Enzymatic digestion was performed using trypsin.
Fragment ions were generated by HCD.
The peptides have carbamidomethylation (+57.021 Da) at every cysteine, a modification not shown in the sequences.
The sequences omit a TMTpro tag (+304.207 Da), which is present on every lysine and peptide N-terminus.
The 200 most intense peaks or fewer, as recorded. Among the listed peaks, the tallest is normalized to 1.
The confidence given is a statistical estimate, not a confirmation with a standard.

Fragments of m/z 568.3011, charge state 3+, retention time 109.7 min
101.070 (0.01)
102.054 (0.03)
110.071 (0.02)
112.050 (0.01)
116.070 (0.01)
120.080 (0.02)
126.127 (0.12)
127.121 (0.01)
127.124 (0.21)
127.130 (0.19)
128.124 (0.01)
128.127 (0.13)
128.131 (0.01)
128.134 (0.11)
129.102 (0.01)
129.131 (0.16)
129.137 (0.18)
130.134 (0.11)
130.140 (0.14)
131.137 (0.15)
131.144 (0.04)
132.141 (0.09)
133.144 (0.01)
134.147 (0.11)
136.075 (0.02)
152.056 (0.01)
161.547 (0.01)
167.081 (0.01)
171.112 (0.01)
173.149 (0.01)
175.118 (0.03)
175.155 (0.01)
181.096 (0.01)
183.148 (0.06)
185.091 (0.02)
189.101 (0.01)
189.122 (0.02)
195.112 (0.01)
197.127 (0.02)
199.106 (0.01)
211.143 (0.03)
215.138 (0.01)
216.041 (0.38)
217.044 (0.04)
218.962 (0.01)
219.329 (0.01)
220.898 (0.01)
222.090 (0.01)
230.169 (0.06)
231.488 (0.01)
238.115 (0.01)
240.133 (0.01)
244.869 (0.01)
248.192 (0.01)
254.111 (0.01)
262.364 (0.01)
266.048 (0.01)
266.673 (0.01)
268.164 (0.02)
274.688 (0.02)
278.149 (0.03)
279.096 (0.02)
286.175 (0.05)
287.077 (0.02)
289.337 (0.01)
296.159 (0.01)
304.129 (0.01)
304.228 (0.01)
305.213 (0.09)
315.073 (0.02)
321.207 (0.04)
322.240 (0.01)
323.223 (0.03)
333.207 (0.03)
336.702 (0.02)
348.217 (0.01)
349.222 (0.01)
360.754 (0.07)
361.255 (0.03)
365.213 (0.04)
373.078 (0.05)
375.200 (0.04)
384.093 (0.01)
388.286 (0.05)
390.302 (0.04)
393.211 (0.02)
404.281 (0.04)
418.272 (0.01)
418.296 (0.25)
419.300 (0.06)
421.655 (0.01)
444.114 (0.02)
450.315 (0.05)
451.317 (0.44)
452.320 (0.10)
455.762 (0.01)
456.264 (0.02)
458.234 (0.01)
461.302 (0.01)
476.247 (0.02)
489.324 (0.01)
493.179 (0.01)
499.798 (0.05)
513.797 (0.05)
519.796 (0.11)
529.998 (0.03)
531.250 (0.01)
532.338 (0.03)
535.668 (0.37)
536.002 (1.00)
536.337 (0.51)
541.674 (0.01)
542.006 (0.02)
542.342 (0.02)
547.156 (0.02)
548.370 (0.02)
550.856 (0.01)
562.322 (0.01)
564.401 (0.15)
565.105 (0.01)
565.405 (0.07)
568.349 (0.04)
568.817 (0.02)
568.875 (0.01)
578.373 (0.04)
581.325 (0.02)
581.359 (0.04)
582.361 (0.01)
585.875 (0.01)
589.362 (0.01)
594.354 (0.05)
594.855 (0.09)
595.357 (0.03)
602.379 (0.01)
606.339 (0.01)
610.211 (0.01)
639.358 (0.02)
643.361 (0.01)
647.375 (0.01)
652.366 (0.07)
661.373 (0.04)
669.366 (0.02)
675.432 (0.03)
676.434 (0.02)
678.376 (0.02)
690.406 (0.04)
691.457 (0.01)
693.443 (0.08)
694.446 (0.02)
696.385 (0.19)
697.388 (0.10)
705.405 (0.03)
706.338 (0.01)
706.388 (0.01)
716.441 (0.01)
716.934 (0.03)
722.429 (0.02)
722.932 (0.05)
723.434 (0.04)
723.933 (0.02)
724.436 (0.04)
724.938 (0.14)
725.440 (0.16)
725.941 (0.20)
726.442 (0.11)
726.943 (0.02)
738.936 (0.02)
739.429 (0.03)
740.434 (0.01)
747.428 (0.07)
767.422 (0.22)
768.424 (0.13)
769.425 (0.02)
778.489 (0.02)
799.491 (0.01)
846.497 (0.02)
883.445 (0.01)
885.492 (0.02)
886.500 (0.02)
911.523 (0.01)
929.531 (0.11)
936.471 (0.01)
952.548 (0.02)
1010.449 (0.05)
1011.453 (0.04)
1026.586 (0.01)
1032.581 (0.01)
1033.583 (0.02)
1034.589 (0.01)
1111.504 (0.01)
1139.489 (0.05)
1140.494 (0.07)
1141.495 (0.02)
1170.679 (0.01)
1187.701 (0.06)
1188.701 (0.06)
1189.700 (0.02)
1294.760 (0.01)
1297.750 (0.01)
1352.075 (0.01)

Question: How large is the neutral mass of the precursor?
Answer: Mass (neutral) 1701.881 Da, computed as (m/z − 1.00728) × 3.

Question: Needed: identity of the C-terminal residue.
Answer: Lysine [K].

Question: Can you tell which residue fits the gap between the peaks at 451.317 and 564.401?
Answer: The spacing of 113.084 matches leucine or isoleucine (L/I), whose residue mass is 113.084.

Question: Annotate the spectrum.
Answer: 451.317 y1, 564.401 y2, 693.443 y3, 936.471 y4, 418.296 b1, 581.359 b2, 696.385 b3, 767.422 b4, 1010.449 b5, 1139.489 b6, 675.432 y3-18, 678.376 b3-18, 390.302 a1, 739.429 a4, 1111.504 a6, 444.114 internal AY(ph)E, 102.054 immonium E, 136.075 immonium Y, 216.041 immonium Y(ph), 305.213 whole tag, 126.127 reporter ion, 127.121 reporter ion, 127.124 reporter ion, 127.130 reporter ion, 128.124 reporter ion, 128.127 reporter ion, 128.131 reporter ion, 128.134 reporter ion, 129.131 reporter ion, 129.137 reporter ion, 130.134 reporter ion, 130.140 reporter ion, 131.137 reporter ion, 131.144 reporter ion, 132.141 reporter ion, 133.144 reporter ion, 134.147 reporter ion, 217.044 immonium Y(ph) 13C, 419.300 b1 13C, 452.320 y1 13C, 565.405 y2 13C, 582.361 b2 13C, 676.434 y3-18 13C, 694.446 y3 13C, 697.388 b3 13C, 740.434 a4 13C, 768.424 b4 13C, 769.425 b4 13C2, 1011.453 b5 13C

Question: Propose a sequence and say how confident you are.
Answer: LYDAY(ph)ELK (very strong)

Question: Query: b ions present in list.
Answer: b1, b2, b3, b4, b5 and b6.

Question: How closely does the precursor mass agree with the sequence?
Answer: The deviation from the calculated m/z of 568.3031 is -3.6 ppm.